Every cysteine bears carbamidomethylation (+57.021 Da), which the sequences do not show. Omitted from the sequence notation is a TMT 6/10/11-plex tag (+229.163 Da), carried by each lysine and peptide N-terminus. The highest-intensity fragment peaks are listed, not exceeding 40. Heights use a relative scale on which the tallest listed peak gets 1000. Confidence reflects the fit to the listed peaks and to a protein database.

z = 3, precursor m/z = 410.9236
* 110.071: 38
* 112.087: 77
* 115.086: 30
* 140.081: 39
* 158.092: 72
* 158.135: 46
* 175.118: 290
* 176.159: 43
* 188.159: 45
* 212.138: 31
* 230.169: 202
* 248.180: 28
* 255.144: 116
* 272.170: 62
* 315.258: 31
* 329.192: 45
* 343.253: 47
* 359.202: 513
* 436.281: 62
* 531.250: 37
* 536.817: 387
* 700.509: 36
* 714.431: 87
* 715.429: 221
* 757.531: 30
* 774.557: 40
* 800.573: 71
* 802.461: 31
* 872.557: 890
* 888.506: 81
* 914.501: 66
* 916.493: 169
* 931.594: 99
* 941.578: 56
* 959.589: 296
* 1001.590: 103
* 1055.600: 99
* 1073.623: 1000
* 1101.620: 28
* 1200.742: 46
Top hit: LKGDSPR
How sure: 99%
Mods: only the fixed ones
Theoretical neutral mass: 1229.7498 Da
Intensity explained: 52%
Bonds covered: 6 of 6
Protein match: Uncharacterized protein (NEMVEDRAFT_v1g243682, A7S917)
Order taken from the database: none
Assignments:
- Imm-R-NH3, 112.087
- y1-NH3, 158.092
- y1, 175.118
- cleaved tag, 230.169
- y2-NH3, 255.144
- y2, 272.170
- a1, 315.258
- b1, 343.253
- y3, 359.202
- y5, 531.250
- b2, 700.509
- b3, 757.531
- b4, 872.557
- y6, 888.506
- a5, 931.594
- b5-H2O, 941.578
- b5, 959.589

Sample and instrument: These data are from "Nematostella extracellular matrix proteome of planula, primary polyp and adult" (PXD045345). Species sampled: Nematostella vectensis. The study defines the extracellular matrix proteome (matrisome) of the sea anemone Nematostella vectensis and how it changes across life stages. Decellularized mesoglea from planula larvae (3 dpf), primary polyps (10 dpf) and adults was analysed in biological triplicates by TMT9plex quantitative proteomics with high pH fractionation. Sample conditions: material: decellularized mesoglea (extracellular matrix). Proteins were cut into peptides with trypsin. The measurements were made on Q Exactive.